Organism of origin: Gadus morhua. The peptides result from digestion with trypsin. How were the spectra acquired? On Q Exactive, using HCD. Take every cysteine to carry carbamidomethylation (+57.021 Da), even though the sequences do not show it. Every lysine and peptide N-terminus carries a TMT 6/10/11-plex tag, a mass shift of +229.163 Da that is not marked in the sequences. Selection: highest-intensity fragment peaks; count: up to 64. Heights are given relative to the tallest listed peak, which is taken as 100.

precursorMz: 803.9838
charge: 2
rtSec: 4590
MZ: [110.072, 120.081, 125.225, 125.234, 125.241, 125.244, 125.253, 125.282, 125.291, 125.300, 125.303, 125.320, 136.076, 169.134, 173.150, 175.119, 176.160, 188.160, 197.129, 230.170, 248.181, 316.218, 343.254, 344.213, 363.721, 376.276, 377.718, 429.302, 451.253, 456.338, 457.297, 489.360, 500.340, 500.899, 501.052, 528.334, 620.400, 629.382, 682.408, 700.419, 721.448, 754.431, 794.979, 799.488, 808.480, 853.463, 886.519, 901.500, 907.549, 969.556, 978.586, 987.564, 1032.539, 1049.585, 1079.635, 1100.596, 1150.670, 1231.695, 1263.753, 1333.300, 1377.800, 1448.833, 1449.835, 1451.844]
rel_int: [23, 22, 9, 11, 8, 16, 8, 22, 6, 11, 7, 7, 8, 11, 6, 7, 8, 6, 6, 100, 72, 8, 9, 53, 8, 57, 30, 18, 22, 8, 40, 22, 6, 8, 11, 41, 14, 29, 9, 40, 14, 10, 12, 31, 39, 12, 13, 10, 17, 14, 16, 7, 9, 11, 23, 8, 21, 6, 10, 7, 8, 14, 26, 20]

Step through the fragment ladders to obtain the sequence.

A neutral mass of 1605.953 Da follows from the precursor at m/z 803.9838 with charge 2+.

Stepping through the y ions from the C-terminus, beginning from water plus a proton (19.018):
y1 376.276: +357.258 = K(+229.16)
y2 489.360: +113.084 = L/I
y3 620.400: +131.040 = M
y4 721.448: +101.048 = T
y5 808.480: +87.032 = S
y6 907.549: +99.069 = V
y7 978.586: +71.037 = A
y8 1079.635: +101.049 = T
y9 1150.670: +71.035 = A
y10 1263.753: +113.083 = L/I
Step from the final y ion to the whole peptide (MH+): 343.21 = N with the terminal +229.16

b-ion ladder, read starting at the N-terminus, from a single proton (1.007):
b1 344.213: +343.206 = N with the terminal +229.16
b2 457.297: +113.084 = L/I
b3 528.334: +71.037 = A
b4 629.382: +101.048 = T
b5 700.419: +71.037 = A
b6 799.488: +99.069 = V
b7 886.519: +87.031 = S
b8 987.564: +101.045 = T
b10 1231.695: +244.131 = tentatively F + P, or L/I + M, order unknown
Last b -> MH+ - H2O (whole peptide): 357.25 = K(+229.16)

matched_peptide = NLATAVSTMLK; calculated_mass = 1605.953 Da. Note that the steps do not separate L from I.

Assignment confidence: very strong, 99%
Identified fragments:
230.170 tag ion
316.218 a1
344.213 b1
376.276 y1
429.302 a2
457.297 b2
489.360 y2
500.340 a3
528.334 b3
620.400 y3
629.382 b4
682.408 b5-H2O
700.419 b5
721.448 y4
794.979 precursor-H2O++
799.488 b6
808.480 y5
886.519 b7
907.549 y6
969.556 b8-H2O
978.586 y7
987.564 b8
1079.635 y8
1100.596 b9-H2O
1150.670 y9
1231.695 b10
1263.753 y10